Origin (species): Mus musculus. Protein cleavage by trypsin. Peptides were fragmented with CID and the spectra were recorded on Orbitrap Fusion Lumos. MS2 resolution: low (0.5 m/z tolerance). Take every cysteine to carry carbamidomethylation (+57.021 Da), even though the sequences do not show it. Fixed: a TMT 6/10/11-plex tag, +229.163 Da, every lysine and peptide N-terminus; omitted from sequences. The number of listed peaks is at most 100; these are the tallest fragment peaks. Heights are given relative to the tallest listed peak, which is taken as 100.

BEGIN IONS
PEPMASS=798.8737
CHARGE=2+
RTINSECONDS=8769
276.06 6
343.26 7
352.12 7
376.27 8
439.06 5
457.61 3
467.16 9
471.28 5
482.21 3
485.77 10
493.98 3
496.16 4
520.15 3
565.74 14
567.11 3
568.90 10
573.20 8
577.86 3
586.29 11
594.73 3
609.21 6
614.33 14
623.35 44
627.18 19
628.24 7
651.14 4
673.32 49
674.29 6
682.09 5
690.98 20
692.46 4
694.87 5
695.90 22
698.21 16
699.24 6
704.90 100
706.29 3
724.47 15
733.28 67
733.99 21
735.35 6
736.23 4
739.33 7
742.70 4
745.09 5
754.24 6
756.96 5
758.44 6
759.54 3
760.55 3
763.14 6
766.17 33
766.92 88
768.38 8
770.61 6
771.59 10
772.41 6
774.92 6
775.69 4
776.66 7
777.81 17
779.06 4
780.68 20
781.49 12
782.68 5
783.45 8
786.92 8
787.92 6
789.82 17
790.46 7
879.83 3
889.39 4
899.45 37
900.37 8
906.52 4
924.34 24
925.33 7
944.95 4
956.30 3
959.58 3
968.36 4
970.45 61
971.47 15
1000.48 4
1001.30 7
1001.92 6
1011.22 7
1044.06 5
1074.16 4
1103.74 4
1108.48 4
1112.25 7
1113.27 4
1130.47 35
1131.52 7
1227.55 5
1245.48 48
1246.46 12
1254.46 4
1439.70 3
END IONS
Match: LQDSPEACDYGL, 0.99
PTMs: only the fixed ones
Chemical formula: C65[13C]4H106N15[15N]O25S
Error: -0.7 ppm
Source protein: Glutathione S-transferase omega-1 (Gsto1, O09131)
Location: 229-240
Observed mass: 1595.733 Da
Peak labels:
| m/z | ion |
|---|---|
| 343.26 | b1 |
| 352.12 | y3 |
| 467.16 | y4 |
| 471.28 | b2 |
| 586.29 | b3 |
| 609.21 | y5-H2O |
| 627.18 | y5 |
| 628.24 | y5 iso1 |
| 673.32 | b4 |
| 674.29 | b4 iso1 |
| 698.21 | y6 |
| 699.24 | y6 iso1 |
| 789.82 | precursor-H2O(2+) |
| 899.45 | b6 |
| 900.37 | b6 iso1 |
| 924.34 | y8 |
| 925.33 | y8 iso1 |
| 970.45 | b7 |
| 971.47 | b7 iso1 |
| 1130.47 | b8 |
| 1131.52 | b8 iso1 |
| 1227.55 | b9-H2O |
| 1245.48 | b9 |
| 1246.46 | b9 iso1 |
| 1254.46 | y11 |